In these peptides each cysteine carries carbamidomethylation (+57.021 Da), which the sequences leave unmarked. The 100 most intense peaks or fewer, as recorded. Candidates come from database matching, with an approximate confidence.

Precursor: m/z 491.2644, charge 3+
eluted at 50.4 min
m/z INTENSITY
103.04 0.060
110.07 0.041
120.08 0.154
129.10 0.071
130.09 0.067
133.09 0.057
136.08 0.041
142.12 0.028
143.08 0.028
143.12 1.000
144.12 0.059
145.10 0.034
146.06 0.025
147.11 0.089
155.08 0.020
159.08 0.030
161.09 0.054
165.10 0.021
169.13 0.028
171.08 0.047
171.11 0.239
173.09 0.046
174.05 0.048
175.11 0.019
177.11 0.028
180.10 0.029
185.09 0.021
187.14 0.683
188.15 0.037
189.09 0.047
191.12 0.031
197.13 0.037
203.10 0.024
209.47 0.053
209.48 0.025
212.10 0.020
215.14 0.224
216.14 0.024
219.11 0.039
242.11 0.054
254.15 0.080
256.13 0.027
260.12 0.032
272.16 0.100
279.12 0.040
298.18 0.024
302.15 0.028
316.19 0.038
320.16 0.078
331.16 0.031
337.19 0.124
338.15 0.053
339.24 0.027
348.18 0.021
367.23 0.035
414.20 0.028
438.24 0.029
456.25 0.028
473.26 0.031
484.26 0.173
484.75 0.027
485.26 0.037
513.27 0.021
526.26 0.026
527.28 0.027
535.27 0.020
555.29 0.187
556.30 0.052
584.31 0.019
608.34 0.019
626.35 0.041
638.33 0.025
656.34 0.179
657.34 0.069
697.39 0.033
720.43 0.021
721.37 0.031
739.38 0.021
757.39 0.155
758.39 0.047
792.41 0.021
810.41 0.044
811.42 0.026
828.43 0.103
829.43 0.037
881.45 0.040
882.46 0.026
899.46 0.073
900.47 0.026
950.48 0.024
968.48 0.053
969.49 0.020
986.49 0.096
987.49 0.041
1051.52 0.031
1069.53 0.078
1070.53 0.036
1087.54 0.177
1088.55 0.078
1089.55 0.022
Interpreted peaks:
| m/z | ion |
|---|---|
| 147.11 | y1 +K |
| 337.19 | y2 +W(+3.99) |
| 484.26 | y3 +F |
| 555.29 | y4 +A |
| 656.34 | y5 +T |
| 757.39 | y6 +T |
| 828.43 | y7 +A |
| 899.46 | y8 +A |
| 986.49 | y9 +S |
| 1087.54 | y10 +T |
| 171.11 | b2 +GI |
| 272.16 | b3 +T |
| 129.10 | y1-H2O |
| 130.09 | y1-NH3 |
| 320.16 | y2-NH3 |
| 638.33 | y5-H2O |
| 739.38 | y6-H2O |
| 810.41 | y7-H2O |
| 881.45 | y8-H2O |
| 968.48 | y9-H2O |
| 484.75 | y9-H2O^2 |
| 1069.53 | y10-H2O |
| 535.27 | y10-H2O^2 |
| 254.15 | b3-H2O |
| 367.23 | b4-H2O |
| 626.35 | b7-H2O |
| 697.39 | b8-H2O |
| 143.12 | a2 |
| 143.08 | int. AA |
| 145.10 | int. AT-CO |
| 155.08 | int. AT-H2O |
| 159.08 | int. SA |
| 161.09 | int. TS-CO |
| 171.08 | int. TS-H2O |
| 173.09 | int. AT |
| 175.11 | int. TT-CO |
| 185.09 | int. TT-H2O |
| 187.14 | int. IT-CO |
| 189.09 | int. TS |
| 191.12 | int. AF-CO |
| 197.13 | int. IT-H2O |
| 203.10 | int. TT |
| 215.14 | int. IT |
| 219.11 | int. AF |
| 242.11 | int. TSA-H2O |
| 260.12 | int. TSA |
| 298.18 | int. TIT-H2O |
| 316.19 | int. TIT |
| 331.16 | int. TSAA |
| 338.15 | int. FW(+3.99) |
| 120.08 | imm F |
| 144.12 | a2 iso1 |
| 188.15 | int. IT-CO iso1 |
| 216.14 | int. IT iso1 |
| 485.26 | y3 iso1 |
| 556.30 | y4 iso1 |
| 657.34 | y5 iso1 |
| 758.39 | y6 iso1 |
| 811.42 | y7-H2O iso1 |
| 829.43 | y7 iso1 |
| 882.46 | y8-H2O iso1 |
| 900.47 | y8 iso1 |
| 969.49 | y9-H2O iso1 |
| 987.49 | y9 iso1 |
| 1070.53 | y10-H2O iso1 |
| 1088.55 | y10 iso1 |
| 1089.55 | y10 iso2 |
First choice: GITITSAATTAFW(+3.99)K
Probability: 90%
Modified residues: oxidation to kynurenine on W13
Matched intensity: 85%
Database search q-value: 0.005
From protein: Elongation factor G (fusA, Q0K611)
Precursor neutral mass: 1470.771 Da

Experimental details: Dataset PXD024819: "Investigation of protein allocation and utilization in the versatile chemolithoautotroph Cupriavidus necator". Origin (species): Cupriavidus necator H16. Recorded for this sample: strain: H16 (DSM 428); genome: GCA_000009285.2; material: whole cells; setting: chemostat steady state; medium: minimal medium, ammonium limitation (fructose carbon source); dilution rate: 0.20 per hour. Proteolytic enzyme: trypsin. Instrument and fragmentation method: Q Exactive HF, HCD.